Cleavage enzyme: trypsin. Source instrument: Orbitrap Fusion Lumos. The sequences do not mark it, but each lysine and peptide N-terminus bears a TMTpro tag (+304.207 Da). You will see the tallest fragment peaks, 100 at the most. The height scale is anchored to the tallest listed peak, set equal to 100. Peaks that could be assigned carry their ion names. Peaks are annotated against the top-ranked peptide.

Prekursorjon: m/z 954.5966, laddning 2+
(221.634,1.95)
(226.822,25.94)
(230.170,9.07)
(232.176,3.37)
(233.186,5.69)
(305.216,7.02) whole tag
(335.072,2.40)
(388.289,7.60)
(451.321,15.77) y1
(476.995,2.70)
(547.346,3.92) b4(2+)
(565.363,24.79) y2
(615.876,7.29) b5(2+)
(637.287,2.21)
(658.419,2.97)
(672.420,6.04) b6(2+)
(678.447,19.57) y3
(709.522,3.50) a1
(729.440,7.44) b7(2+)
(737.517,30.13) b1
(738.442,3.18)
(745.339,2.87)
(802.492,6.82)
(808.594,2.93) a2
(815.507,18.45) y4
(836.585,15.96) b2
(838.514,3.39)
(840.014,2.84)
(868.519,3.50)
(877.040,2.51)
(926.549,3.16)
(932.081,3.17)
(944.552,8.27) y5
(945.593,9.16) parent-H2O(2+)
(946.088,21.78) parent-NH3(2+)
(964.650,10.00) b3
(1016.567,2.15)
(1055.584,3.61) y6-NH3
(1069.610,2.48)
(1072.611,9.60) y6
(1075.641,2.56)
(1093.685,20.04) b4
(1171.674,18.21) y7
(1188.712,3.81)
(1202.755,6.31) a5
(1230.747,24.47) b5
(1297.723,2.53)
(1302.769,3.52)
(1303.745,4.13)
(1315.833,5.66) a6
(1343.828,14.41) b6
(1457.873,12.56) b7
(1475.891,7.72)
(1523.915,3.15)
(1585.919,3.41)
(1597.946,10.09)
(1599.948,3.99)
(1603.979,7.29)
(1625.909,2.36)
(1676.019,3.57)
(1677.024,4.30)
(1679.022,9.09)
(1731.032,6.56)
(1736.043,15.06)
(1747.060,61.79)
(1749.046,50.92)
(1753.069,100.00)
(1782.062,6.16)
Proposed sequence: KVQEHLNK (secure, 99%)
Modified residues: only the fixed ones; Elemental formula: C67[13C]21H149N17[15N]6O22; Monoisotopic mass: 1907.1774 Da; Precursor error: +0.6 ppm; Intensity explained: 44%; Bonds covered: 7 of 7